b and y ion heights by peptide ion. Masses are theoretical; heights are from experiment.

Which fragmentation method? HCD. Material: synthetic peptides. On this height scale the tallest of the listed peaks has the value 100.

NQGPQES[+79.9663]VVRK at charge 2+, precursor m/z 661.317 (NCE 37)
147.113 20 y1
243.109 100 b2
300.130 19 b3
303.214 28 y2
402.282 16 y3
501.351 21 y4
511.755 19 y8(2+)
1079.525 28 y9

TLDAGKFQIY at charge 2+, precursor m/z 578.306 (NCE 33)
182.081 66 y1
215.139 100 b2
295.165 20 y2
330.166 48 b3
401.203 7 b4
423.224 4 y3
431.227 2 b8(2+)
458.225 6 b5
570.292 7 y4
586.320 7 b6
698.387 7 y5
733.388 20 b7
755.409 26 y6
861.446 45 b8
941.473 80 y8
974.531 7 b9

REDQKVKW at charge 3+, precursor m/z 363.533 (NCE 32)
205.097 12 y1
286.151 14 b2
333.192 20 y2
378.704 7 b6(2+)
401.178 100 b3
432.261 8 y3
529.237 16 b4
560.355 5 y4
657.331 14 b5

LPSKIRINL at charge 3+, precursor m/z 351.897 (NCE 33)
132.102 8 y1
211.144 2 b2
246.145 3 y2
348.232 4 b6(2+)
378.758 5 y6(2+)
422.274 7 y7(2+)
426.271 3 b4
461.795 3 b8(2+)
470.801 12 y8(2+)
515.330 25 y4
628.414 48 y5
756.509 39 y6
843.541 100 y7

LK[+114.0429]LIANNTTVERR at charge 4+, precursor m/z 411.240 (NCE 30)
166.114 6 y2(2+)
175.119 16 y1
230.635 1 y3(2+)
280.169 4 y4(2+)
330.693 15 y5(2+)
331.220 13 y2
356.229 23 b2
381.217 25 y6(2+)
438.238 38 y7(2+)
460.263 1 y3
469.313 36 b3
495.260 57 y8(2+)
510.290 1 y12(3+)
530.778 100 y9(2+)
542.311 8 b9(2+)
559.331 3 y4
582.397 13 b4
587.320 25 y10(2+)
643.862 16 y11(2+)
653.434 6 b5
660.379 2 y5
761.426 4 y6
767.477 1 b6

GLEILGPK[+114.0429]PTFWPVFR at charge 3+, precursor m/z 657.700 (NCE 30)
171.113 44 b2
175.119 5 y1
259.658 11 y4(2+)
300.155 62 b3
322.187 5 y2
352.698 4 y5(2+)
413.239 37 b4
421.256 4 y3
510.298 18 b9(2+)
518.309 83 y4
525.282 11 y8(2+)
526.324 10 b5
583.345 4 b6
646.351 8 y9(2+)
680.398 1 b7
694.877 64 y10(2+)
704.388 29 y5
723.388 70 y11(2+)
779.930 36 y12(2+)
836.472 8 y13(2+)
851.456 13 y6
900.993 4 y14(2+)
922.536 5 b8
952.504 8 y7
1049.557 100 y8
1120.636 1 b10
1267.704 3 b11
1291.695 2 y9
1388.747 1 y10
1445.769 2 y11